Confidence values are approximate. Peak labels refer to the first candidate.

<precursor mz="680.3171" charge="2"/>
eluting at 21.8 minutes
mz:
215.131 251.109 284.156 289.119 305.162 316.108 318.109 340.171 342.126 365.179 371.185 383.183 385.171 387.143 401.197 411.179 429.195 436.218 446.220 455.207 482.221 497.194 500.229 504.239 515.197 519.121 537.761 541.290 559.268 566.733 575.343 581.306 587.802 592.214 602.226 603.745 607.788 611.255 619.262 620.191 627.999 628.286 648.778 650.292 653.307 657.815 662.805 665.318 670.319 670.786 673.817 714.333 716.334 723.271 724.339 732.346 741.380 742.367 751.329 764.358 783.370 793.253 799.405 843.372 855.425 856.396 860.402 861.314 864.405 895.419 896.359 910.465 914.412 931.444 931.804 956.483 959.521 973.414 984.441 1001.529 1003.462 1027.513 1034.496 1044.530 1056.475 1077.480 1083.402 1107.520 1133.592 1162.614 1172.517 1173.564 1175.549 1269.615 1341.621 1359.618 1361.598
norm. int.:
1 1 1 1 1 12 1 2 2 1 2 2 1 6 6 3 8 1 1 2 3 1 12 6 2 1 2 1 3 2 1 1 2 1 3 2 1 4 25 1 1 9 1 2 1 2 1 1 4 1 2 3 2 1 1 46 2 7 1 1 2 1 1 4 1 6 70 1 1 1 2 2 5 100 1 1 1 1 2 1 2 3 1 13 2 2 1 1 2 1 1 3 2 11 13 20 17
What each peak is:
504.239	y(4)
619.262	y(5) +D
732.346	y(6) +L
860.402	y(7) +Q
931.444	y(8) +A
1044.530	y(9) +I
1173.564	y(10) +E
316.108	b(3) +ADE
429.195	b(4) +I
500.229	b(5) +A
628.286	b(6) +Q
741.380	b(7) +L
856.396	b(8) +D
1056.475	b(10) +EA
602.226	y(5)-NH3
714.333	y(6)-H2O
843.372	y(7)-NH3
914.412	y(8)-NH3
1027.513	y(9)-NH3
411.179	b(4)-H2O
482.221	b(5)-H2O
611.255	b(6)-NH3
724.339	b(7)-NH3
401.197	a(4)
1359.618	precursor
Peptide call: ADEIAQLDEAER (prob. 0.99)
Modifications: none
Share of listed intensity explained: 70%
Backbone bonds with an ion: 8 of 11
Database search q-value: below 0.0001
Organism: Periconia digitata
Measured neutral mass: 1358.620 Da
Residues the ladder does not order: A1-D2, E9-A10, E11-R12

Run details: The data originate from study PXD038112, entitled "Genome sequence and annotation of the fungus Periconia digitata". Biological source: Periconia digitata. Sample conditions: strain: Y3 (CNCM I-4278); material: mycelium. enzyme=trypsin. Data were collected on timsTOF Pro.